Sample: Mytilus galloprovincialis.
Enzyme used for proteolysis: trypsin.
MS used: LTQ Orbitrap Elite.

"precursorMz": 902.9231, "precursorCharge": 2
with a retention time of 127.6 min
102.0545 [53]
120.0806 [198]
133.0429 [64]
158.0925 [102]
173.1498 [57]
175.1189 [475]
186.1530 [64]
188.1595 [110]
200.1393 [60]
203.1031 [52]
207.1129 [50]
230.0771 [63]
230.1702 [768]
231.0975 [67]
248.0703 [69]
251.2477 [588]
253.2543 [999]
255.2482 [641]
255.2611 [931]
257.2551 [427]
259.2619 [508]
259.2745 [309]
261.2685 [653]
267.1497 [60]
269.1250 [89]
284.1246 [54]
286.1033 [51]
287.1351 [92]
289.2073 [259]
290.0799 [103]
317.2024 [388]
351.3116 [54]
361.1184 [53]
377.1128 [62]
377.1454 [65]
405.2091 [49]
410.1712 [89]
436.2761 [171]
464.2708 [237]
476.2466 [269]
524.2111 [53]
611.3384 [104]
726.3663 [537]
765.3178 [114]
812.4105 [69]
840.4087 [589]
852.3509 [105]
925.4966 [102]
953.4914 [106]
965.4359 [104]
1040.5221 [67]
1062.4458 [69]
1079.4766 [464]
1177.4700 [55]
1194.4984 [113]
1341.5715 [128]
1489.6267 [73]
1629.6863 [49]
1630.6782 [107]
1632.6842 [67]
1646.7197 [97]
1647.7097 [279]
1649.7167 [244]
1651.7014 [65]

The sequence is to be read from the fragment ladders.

Precursor record: m/z 902.9231 | charge 2+ | neutral mass 1803.832 Da.

y ions in order from the C-terminus, measured from water plus a proton (19.018):
y1 175.1189: +156.1011 = R
y3 405.2091: +230.0902 = a gap, perhaps E + T, or M + V
y4 476.2466: +71.0375 = A
y6 765.3178: +289.0712 = a gap, perhaps C(+57.02) + E
y7 852.3509: +87.0331 = S
y8 965.4359: +113.0850 = L/I
y9 1079.4766: +114.0407 = N
y10 1194.4984: +115.0218 = D
y11 1341.5715: +147.0731 = F
Subtract the last y ion from the whole peptide (MH+): 463.27 = a gap, perhaps A + Y, or F + S, or H + P, after taking off the terminal +229.16

Series: b; read from: N-terminus; start: a proton (1.007):
b1 317.2024: +316.1951 = S with the terminal +229.16
b2 464.2708: +147.0684 = F
b3 611.3384: +147.0676 = F
b4 726.3663: +115.0279 = D
b5 840.4087: +114.0424 = N
b6 953.4914: +113.0827 = L/I
b7 1040.5221: +87.0307 = S

So far the sequence reads (+229.16)-SFFDNLS<gap 289.0712>A<gap 230.0902>R, with masses in place of the unread parts. Leu and Ile weigh the same, so both are written L.

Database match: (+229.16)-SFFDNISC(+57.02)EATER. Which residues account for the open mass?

The gap of 289.0712 is C(+57.02)E, calculated 289.073.
The gap of 230.0902 is TE, calculated 230.090.
Its calculated mass is 1803.830 Da, and the precursor gives 1803.832.

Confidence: 99%
What each peak is: 102.0545 = imm. E | 120.0806 = imm. F | 133.0429 = imm. C(cam) | 158.0925 = y1-NH3 | 175.1189 = y1 | 230.1702 = whole tag | 287.1351 = y2-NH3 | 289.2073 = a1 | 317.2024 = b1 | 361.1184 = int(C(+57.02)EA) | 377.1128 = int(SC(+57.02)E) | 377.1454 = int(FDN) | 405.2091 = y3 | 410.1712 = int(FFD) | 436.2761 = a2 | 464.2708 = b2 | 476.2466 = y4 | 524.2111 = int(FFDN) | 611.3384 = b3 | 726.3663 = b4 | 765.3178 = y6 | 812.4105 = a5 | 840.4087 = b5 | 852.3509 = y7 | 925.4966 = a6 | 953.4914 = b6 | 965.4359 = y8 | 1040.5221 = b7 | 1062.4458 = y9-NH3 | 1079.4766 = y9 | 1177.4700 = y10-NH3 | 1194.4984 = y10 | 1341.5715 = y11